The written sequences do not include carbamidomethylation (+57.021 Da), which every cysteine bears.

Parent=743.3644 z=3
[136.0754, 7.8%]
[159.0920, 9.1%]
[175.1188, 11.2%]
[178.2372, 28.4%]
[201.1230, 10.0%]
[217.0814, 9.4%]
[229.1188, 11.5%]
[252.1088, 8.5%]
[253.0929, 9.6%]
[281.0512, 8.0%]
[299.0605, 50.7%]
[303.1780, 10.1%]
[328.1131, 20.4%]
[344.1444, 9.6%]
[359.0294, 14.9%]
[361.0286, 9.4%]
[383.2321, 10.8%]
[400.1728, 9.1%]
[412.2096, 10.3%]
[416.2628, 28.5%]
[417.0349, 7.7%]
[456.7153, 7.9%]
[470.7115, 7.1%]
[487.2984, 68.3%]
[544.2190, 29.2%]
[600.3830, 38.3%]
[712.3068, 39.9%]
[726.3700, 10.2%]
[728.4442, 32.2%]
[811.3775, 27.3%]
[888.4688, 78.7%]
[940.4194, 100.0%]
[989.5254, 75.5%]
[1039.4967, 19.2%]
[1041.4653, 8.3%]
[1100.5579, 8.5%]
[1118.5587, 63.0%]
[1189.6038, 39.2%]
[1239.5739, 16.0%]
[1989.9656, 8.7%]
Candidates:
#1 YQHDPAVEVAETCQIALQR - 99%
Modifications: only the fixed ones
Formula: C95H150N28O32S
Error: +1.0 ppm
Intensity explained: 75%
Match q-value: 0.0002
Precursor neutral mass: 2227.071 Da
Residues whose order the peaks leave open: Y1-D4, P5-A6
Fragment annotation: y1 = 175.1188 | y2 = 303.1780 | y3 = 416.2628 | y4 = 487.2984 | y5 = 600.3830 | y6 = 728.4442 | y7 = 888.4688 | y8 = 989.5254 | y9 = 1118.5587 | y10 = 1189.6038 | b4 = 544.2190 | b6 = 712.3068 | b7 = 811.3775 | b8 = 940.4194 | b8++ = 470.7115 | b9 = 1039.4967 | b11 = 1239.5739 | y9-H2O = 1100.5579 | int VE-CO = 201.1230 | int VE = 229.1188 | int HD = 253.0929 | imm Y = 136.0754

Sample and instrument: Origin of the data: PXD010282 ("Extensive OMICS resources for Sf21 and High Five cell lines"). Species in the dataset: Spodoptera frugiperda and Trichoplusia ni. Sample details: strain: High Five; material: cells; extract: tryptic peptides, high pH reversed-phase prefractionated; method: MaxQuant Andromeda peak list, HCD FTMS. The peptides result from digestion with trypsin. The peak lists were processed by MaxQuant, which moves fragments of known charge to their 1+ m/z.